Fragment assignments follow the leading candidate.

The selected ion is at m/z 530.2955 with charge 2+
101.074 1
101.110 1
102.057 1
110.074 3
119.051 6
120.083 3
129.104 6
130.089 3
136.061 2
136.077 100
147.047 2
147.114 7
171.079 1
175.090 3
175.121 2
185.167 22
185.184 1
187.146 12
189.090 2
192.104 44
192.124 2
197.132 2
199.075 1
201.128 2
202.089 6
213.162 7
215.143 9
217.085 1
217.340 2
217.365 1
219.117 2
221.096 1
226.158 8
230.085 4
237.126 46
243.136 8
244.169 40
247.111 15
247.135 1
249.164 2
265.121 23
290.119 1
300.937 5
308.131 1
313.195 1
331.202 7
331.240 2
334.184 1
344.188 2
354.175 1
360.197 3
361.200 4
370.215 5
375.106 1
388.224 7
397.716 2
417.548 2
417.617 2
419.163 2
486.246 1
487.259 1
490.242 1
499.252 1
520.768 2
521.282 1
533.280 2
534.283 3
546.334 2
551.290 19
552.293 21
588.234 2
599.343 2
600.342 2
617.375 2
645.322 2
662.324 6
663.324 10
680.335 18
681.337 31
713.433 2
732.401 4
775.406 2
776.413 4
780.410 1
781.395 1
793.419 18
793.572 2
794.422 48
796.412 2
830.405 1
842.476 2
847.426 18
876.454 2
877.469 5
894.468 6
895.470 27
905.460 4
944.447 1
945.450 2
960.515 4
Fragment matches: [(147.114, "y1 +K"), (331.240, "y3 +AL"), (546.334, "y5 +SQ"), (617.375, "y6 +A"), (732.401, "y7 +D"), (847.426, "y8 +D"), (960.515, "y9 +L"), (213.162, "b2 +VL"), (129.104, "y1-H2O"), (130.089, "y1-NH3"), (600.342, "y6-NH3"), (830.405, "y8-NH3"), (895.470, "b9-H2O"), (185.167, "a2"), (521.282, "precursor-H2O++"), (101.074, "imm. Q"), (101.110, "imm. K")]
Proposed sequence: VLDDASQALK [fairly high, 90%]
PTMs: none
Formula: C45H78N12O17
Calculated monoisotopic mass: 1058.5608 Da
Precursor mass error: +14.8 ppm
Backbone bonds with an ion: 7 of 9
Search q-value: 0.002
Protein match: Endonuclease MutS2 (mutS2, A0AAW8RDT4)
Protein's organism: Carnobacterium divergens
Observed mass: 1058.576 Da
Order not fixed by the main ion series: S6-Q7, A8-L9
Likely co-fragmented peptide: YTIEYGSPK/2 at m/z 529.27, with y2 244.169, b2 265.121, y3 331.202, y4 388.224, y5 551.290, y6 680.335, y7 793.419, y8 894.468

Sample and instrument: Sample conditions: material: bacterial cells; medium: meat simulation medium; time: exponential growth phase. Enzyme used for proteolysis: trypsin. Acquisition details: instrument Q Exactive HF-X, fragmentation HCD.